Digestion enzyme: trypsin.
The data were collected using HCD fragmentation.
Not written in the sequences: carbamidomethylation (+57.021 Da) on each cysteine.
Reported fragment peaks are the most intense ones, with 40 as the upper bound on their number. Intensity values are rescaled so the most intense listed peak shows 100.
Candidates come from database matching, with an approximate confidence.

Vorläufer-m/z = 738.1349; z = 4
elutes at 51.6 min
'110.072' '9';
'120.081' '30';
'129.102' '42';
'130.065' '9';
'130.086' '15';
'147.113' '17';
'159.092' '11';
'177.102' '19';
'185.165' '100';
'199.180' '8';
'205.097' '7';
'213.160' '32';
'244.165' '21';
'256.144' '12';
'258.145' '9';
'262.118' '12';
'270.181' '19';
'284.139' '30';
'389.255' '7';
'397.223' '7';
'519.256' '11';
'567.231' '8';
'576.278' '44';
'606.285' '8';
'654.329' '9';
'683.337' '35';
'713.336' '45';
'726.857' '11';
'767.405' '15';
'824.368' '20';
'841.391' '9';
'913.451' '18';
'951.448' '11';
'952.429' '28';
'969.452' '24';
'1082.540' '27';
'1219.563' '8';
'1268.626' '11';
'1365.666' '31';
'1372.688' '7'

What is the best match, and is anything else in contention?
VLGFGTKYLKENFSPWIQQHGGWEK (near certain)

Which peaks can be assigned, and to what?
m/z 110.072: immonium H
m/z 120.081: immonium F
m/z 129.102: y1-H2O
m/z 130.086: y1-NH3
m/z 147.113: y1
m/z 159.092: immonium W
m/z 177.102: int GF-CO
m/z 185.165: a2
m/z 205.097: int GF
m/z 213.160: b2
m/z 256.144: int PW-CO
m/z 258.145: y2-H2O
m/z 262.118: int NF
m/z 270.181: b3
m/z 284.139: int PW
m/z 397.223: int PWI
m/z 519.256: y4
m/z 576.278: y5
m/z 683.337: y11++
m/z 713.336: y6
m/z 726.857: y12++
m/z 824.368: y7-NH3
m/z 841.391: y7
m/z 951.448: y8-H2O
m/z 952.429: y8-NH3
m/z 969.452: y8
m/z 1082.540: y9
m/z 1268.626: y10
m/z 1365.666: y11

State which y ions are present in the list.
y1, y4, y5, y6, y7, y8, y9, y10, y11 and y12.

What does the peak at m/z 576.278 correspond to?
m/z 576.278 is due to y5, that is, the last 5 residues (GGWEK), charge 1+.